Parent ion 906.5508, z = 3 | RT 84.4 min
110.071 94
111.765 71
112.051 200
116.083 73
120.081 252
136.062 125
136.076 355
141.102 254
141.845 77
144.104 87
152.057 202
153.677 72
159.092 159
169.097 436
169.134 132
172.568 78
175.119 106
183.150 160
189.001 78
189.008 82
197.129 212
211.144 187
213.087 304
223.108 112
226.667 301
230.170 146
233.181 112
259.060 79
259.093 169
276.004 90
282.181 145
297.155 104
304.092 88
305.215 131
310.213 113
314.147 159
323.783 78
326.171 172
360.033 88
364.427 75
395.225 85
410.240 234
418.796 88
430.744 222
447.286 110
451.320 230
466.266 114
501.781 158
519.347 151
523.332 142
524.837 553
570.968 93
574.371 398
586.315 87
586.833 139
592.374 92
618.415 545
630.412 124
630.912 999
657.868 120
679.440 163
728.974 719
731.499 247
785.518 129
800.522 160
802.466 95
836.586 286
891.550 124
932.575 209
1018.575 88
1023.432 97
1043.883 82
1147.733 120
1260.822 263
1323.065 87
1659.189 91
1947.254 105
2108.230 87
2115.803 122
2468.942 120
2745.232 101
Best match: (tmtpro)-K(tmtpro)VPDVLPVLPDLPLPAIQAN
Confidence: 0.80
Next best: something else (0.20)
Precursor neutral mass: 2716.631 Da
What each peak is: LPA internal at 282.18; whole tag at 305.22; VLP internal at 310.21; y_3-H2O at 314.15; LPD internal at 326.17; PAIQ internal at 410.24; b_2²⁺ at 418.80; b_4²⁺ at 524.84; b_5²⁺ at 574.37; b_6²⁺ at 630.91; b_7²⁺ at 679.44; b_8²⁺ at 728.97; b_9²⁺ at 785.52; b_2 at 836.59; b_11²⁺ at 891.55; b_5 at 1147.73; b_6 at 1260.82

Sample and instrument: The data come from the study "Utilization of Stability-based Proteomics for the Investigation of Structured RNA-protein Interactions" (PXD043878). Species sampled: Homo sapiens. Protease for the digest: trypsin. Acquired on Orbitrap Exploris 480 with HCD.